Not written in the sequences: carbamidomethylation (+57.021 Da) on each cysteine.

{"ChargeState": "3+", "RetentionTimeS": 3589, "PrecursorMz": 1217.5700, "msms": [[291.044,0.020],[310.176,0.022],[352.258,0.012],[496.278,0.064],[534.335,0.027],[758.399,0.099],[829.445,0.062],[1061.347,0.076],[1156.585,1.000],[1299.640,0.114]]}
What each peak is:
310.176 y2
496.278 y4
758.399 y6
829.445 y7
1156.585 y10
Peptide candidates:
#1 LIADGTDIDYDGLSGPITFDENGDPTEAYVSVYK (about even)

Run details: The analysed material came from Clavibacter nebraskensis NCPPB 2581. Protein digestion was performed with trypsin. The data come from Q Exactive.